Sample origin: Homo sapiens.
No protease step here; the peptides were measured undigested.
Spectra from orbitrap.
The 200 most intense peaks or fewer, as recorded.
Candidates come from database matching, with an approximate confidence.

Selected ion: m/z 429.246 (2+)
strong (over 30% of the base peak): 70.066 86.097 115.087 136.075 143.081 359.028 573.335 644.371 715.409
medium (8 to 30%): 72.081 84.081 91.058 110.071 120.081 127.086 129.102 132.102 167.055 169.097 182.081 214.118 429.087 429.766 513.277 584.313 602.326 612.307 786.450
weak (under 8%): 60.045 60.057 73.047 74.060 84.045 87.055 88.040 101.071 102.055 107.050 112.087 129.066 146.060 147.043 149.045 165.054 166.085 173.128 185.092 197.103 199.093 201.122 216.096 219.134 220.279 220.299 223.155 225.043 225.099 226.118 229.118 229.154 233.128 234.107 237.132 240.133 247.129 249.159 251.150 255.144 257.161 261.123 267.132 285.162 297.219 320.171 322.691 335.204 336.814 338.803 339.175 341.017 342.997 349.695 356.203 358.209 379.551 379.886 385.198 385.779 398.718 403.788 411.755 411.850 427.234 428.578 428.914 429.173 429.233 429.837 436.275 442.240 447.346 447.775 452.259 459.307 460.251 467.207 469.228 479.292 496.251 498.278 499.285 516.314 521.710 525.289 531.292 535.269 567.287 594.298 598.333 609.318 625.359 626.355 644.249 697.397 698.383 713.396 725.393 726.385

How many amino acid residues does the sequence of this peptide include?
Number of residues: 9.

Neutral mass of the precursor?
First m/z − 1.00728, then × 2: 856.477 Da.

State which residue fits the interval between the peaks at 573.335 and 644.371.
The gap amounts to 71.036; the matching residue is alanine (A) at residue mass 71.037.

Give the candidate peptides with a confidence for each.
AAAAGRLDL
Probability: 99%
Not ruled out: none in contention

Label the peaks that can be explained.
a2 115.087
b2 143.081
y7 715.409
y6 644.371
imm. L/I 86.097
y5 573.335
b3 214.118
y1 132.102
y8 786.450
y7-H2O 697.397
b8 726.385
internal GRLD 442.240
internal AAGR 356.203
imm. D 88.040
internal AG-CO 101.071
internal AG 129.066
b6 498.278
imm. R-NH3 112.087
y7^2 358.209
y6^2 322.691
y2-H2O 229.118
y7-NH3 698.383
y4 516.314
y7-NH3^2 349.695
y2 247.129
b6 M+1 499.285

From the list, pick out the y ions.
y1, y2, y4, y5, y6, y7 and y8.

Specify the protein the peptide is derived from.
Ubiquitin carboxyl-terminal hydrolase 24 (USP24, Q9UPU5), residues 1340 to 1348.

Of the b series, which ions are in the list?
b2, b3, b6 and b8.